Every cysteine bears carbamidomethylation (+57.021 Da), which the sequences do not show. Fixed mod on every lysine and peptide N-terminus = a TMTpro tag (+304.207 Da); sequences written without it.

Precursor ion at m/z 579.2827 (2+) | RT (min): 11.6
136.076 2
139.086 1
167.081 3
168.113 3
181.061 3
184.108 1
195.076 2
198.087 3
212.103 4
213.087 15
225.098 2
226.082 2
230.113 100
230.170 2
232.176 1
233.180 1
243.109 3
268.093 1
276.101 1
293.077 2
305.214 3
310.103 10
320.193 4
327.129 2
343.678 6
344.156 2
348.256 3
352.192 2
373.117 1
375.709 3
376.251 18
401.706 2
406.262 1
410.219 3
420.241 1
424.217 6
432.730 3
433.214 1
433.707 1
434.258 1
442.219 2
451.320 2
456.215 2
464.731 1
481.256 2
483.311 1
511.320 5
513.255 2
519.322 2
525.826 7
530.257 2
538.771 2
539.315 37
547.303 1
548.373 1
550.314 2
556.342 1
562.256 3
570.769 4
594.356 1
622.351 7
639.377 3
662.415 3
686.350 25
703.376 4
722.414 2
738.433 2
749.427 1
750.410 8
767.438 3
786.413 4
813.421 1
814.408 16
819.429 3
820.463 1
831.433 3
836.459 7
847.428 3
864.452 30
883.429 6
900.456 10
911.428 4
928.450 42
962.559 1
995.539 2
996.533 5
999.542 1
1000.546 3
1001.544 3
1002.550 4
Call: AYM(+15.99)QNPN
Confidence: fairly confident, 95%
Molecular formula: C43[13C]7H77N11[15N]2O16S; Bonds covered: 5 of 6; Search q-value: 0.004; Observed mass: 1156.551 Da; Cleavage: one end was not made by the enzyme
Interpreted peaks: 230.113: y2+, 928.450: b5+, 539.315: b2+, 864.452: b5-CH4SO+, 686.350: b3+, 376.251: b1+, 814.408: b4+, 213.087: y2-NH3+, 900.456: a5+, 750.410: b4-CH4SO+, 622.351: b3-CH4SO+, 511.320: a2+, 570.769: p-NH3++, 911.428: b5-NH3+, 786.413: a4+, 212.103: y2-H2O+, 243.109: internal QN, 348.256: a1+, 305.214: tag ion, 344.156: y3+, 327.129: y3-NH3+, 136.076: imm. Y, 276.101: internal M(+15.99)Q

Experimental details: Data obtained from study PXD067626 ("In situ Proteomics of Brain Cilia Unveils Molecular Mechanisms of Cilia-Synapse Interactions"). This sample is of Mus musculus origin. Proteins were cut into peptides with trypsin. The method of fragmentation was HCD.